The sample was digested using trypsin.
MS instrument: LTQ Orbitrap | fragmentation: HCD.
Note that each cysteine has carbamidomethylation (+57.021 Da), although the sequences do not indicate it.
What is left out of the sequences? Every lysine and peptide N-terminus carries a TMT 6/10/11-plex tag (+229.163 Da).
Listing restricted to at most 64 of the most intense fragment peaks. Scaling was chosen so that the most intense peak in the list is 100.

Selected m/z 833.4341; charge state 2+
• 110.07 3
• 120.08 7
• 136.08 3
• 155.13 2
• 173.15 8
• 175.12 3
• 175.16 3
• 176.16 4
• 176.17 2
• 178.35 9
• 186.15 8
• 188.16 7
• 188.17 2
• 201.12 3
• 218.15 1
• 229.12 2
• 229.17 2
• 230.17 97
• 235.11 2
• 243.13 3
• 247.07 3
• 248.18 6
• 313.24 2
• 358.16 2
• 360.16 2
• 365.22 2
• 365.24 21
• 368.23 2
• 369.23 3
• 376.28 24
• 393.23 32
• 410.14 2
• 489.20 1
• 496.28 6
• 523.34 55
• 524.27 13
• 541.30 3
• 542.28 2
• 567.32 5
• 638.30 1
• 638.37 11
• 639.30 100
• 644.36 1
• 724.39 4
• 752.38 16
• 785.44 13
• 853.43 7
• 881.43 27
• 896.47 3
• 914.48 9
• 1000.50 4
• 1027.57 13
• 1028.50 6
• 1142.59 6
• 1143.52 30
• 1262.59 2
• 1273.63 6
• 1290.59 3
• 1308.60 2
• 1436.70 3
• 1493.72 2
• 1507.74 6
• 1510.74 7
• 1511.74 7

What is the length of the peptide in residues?
9 residues in total.

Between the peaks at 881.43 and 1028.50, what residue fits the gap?
For a gap of 147.07, the match is phenylalanine (F), with residue mass 147.07.

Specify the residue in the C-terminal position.
Lysine [K].

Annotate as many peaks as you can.
120.08 = immonium F, 136.08 = immonium Y, 201.12 = internal-DI-CO, 229.12 = internal-DI, 230.17 = intact tag, 243.13 = internal-IE, 247.07 = internal-MD, 358.16 = internal-DIE, 360.16 = internal-MDI, 365.24 = a1, 376.28 = y1, 393.23 = b1, 489.20 = internal-MDIE, 496.28 = a2, 523.34 = y2, 524.27 = b2, 638.37 = y3, 639.30 = b3, 724.39 = a4, 752.38 = b4, 785.44 = y4, 853.43 = a5, 881.43 = b5, 896.47 = y5-H2O, 914.48 = y5, 1000.50 = a6, 1027.57 = y6, 1028.50 = b6, 1142.59 = y7, 1143.52 = b7, 1262.59 = a8, 1273.63 = y8, 1290.59 = b8

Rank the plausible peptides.
YMDIEFDFK
Match confidence: 99%

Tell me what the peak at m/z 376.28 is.
m/z: 376.28 | Ion: y1 | Description: the last residue (K), charge 1+

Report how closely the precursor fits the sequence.
The mass error is +0.6 ppm, as the calculated m/z is 833.4336.

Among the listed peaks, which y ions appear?
y1, y2, y3, y4, y5, y6, y7 and y8.